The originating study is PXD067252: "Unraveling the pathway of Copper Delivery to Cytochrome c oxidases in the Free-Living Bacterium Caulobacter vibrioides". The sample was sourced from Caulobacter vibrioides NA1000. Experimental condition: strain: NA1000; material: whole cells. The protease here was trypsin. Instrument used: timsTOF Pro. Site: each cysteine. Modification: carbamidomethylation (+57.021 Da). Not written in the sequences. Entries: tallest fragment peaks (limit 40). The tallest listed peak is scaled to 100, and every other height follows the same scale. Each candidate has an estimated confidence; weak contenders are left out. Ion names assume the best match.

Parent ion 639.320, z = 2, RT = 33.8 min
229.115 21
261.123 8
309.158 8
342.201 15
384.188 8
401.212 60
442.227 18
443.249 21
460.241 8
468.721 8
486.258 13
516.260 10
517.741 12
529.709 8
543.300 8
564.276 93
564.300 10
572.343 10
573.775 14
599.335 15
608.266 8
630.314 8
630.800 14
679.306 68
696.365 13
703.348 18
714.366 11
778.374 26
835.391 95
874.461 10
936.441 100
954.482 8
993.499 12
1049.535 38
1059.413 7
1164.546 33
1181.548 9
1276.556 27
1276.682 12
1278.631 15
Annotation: 401.21 [y3 +PER], 564.28 [y4 +Y], 679.31 [y5 +D], 778.37 [y6 +V], 835.39 [y7 +G], 936.44 [y8 +T], 468.72 [y8^2], 1049.54 [y9 +L], 1164.55 [y10 +D], 229.12 [b2 +ID], 342.20 [b3 +L], 443.25 [b4 +T], 599.34 [b6 +GV], 714.37 [b7 +D], 384.19 [y3-17], 516.26 [y9-18^2], 573.78 [y10-18^2], 696.37 [b7-18], 630.31 [precursor-18^2], 630.80 [precursor-17^2], 261.12 [internal-YP]
Top hit: IDLTGVDYPER
Est. probability: 99%
Matched intensity: 76%
Backbone bonds with an ion: 8 of 10
Protein: NADH-quinone oxidoreductase subunit C (nuoC, Q9A6X2)
Position in protein: 57-67
Precursor neutral mass: 1276.625 Da